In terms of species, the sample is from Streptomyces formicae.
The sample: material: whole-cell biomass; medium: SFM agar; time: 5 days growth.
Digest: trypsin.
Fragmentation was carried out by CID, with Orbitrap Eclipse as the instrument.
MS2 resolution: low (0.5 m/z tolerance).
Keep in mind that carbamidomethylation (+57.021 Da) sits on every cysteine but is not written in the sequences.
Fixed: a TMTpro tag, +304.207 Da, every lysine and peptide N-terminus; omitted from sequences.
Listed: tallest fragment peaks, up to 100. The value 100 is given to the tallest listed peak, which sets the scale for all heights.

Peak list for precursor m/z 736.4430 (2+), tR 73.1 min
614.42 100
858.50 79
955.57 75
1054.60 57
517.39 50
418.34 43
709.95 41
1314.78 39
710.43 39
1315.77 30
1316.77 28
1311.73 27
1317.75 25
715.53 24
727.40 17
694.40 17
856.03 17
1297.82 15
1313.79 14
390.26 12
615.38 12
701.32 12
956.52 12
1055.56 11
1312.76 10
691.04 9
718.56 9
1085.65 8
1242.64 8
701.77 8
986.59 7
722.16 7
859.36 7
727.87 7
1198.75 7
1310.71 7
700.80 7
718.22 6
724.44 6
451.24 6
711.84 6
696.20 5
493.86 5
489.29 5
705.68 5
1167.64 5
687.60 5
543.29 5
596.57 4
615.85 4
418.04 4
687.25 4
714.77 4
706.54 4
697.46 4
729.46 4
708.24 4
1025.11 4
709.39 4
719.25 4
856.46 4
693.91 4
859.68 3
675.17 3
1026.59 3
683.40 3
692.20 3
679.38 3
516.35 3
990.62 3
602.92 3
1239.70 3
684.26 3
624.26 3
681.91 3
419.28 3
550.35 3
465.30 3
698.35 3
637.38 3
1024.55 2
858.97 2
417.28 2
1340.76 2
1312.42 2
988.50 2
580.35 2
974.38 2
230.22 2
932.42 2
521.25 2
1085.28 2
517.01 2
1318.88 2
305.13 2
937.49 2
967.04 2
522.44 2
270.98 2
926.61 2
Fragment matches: 543.29 is y5, 729.46 is y7, 858.50 is y8, 955.57 is y9, 1054.60 is y10, 418.34 is b1, 517.39 is b2, 986.59 is b7, 1085.65 is b8, 1198.75 is b9, 1297.82 is b10, 937.49 is y9-18, 390.26 is a1, 715.53 is a4, 614.42 is y6 or b3, 727.40 is precursor-18(2+), 419.28 is b1 isotope, 956.52 is y9 isotope, 1055.56 is y10 isotope
Proposed sequence: IVPEDAGVIVR
Match confidence: 99%
Alternative assignments: none
Modifications: only the fixed ones
Theoretical neutral mass: 1470.8731 Da
Precursor mass error: -1.1 ppm
Matched intensity: 48%
Bond coverage: 9 of 10
Precursor neutral mass: 1470.871 Da
Residues whose order the peaks leave open: D5-A6